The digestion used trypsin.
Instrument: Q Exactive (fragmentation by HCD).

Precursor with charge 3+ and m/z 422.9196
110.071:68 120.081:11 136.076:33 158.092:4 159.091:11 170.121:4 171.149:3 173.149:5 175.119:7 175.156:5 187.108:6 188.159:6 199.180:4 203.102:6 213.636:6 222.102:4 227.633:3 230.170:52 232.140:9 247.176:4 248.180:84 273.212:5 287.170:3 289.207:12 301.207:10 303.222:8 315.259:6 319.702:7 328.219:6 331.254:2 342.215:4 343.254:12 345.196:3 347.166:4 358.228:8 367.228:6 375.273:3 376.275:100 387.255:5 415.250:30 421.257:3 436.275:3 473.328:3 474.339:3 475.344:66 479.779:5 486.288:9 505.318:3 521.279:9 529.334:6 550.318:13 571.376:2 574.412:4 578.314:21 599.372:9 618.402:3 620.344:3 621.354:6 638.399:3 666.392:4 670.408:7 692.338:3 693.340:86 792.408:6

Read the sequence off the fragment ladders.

The 3+ precursor at m/z 422.9196 corresponds to a neutral mass of 1265.737 Da.

From a start of water plus a proton (19.018), the y ions read from the C-terminal end:
y1 376.275: +357.257 = K(+229.16)
y2 475.344: +99.069 = V
y3 574.412: +99.068 = V
Mass difference, last y ion to MH+: 692.33 = a stretch of undetermined residues

The b series is read from the N-terminus and starts from a proton (1.007):
b1 301.207: +300.200 = A with the terminal +229.16
b2 358.228: +57.021 = G
b3 415.250: +57.022 = G
b4 578.314: +163.064 = Y
b5 693.340: +115.026 = D
b6 792.408: +99.068 = V
(MH+ - H2O) less the final b ion: 456.33 = a gap that fits K(+229.16) + V (order open)

The peptide matched here is [TMT6plex]-AGGYDVVK[TMT6plex]; its mass is calculated as 1265.739 Da.

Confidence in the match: secure, 99%
Peak labels: 136.076: immonium Y, 230.170: cleaved tag, 273.212: a1, 301.207: b1, 358.228: b2, 376.275: y1, 387.255: a3, 415.250: b3, 475.344: y2, 550.318: a4, 574.412: y3, 578.314: b4, 693.340: b5, 792.408: b6